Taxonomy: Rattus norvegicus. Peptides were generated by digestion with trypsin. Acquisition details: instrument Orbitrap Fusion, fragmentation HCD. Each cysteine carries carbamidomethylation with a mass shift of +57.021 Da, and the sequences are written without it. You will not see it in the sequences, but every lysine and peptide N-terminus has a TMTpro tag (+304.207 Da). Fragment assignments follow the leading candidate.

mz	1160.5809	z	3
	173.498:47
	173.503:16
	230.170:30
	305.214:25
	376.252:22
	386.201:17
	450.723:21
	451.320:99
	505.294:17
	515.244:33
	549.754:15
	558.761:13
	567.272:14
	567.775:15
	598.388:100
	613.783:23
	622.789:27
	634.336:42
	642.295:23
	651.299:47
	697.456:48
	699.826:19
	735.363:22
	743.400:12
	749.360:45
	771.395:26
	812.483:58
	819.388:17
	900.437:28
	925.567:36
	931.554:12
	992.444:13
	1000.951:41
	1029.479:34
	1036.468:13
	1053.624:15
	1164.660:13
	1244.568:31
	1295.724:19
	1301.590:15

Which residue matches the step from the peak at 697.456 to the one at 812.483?
The spacing comes out at 115.027. That corresponds to aspartate (D), residue mass 115.027.

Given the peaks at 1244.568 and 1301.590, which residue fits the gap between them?
Measured gap 57.022 versus residue mass 57.021: a match to glycine (G).

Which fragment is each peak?
  305.214 cleaved tag
  376.252 b1
  386.201 b4^2
  450.723 b5^2
  451.320 y1
  505.294 b2
  515.244 b6^2
  549.754 b7-H2O^2
  558.761 b7^2
  598.388 y2
  613.783 b8-H2O^2
  622.789 b8^2
  634.336 b3
  642.295 b9-H2O^2
  651.299 b9^2
  697.456 y3
  699.826 b10^2
  743.400 a4
  749.360 b11^2
  771.395 b4
  812.483 y4
  819.388 b13-H2O^2
  900.437 b5
  925.567 y5
  992.444 b16-NH3^2
  1000.951 b16^2
  1029.479 b6
  1036.468 b17^2
  1053.624 y6
  1164.660 y7-NH3
  1244.568 b8
  1295.724 y8
  1301.590 b9

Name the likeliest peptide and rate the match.
AEEHEESQGPVGTETDAINQQLDVFK
Assignment confidence: 99%

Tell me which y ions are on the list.
y1, y2, y3, y4, y5, y6 and y8.

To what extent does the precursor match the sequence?
The m/z calculates to 1160.5856, so the error is -4.0 ppm.

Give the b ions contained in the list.
b1, b2, b3, b4, b5, b6, b7, b8, b9, b10, b11, b16 and b17.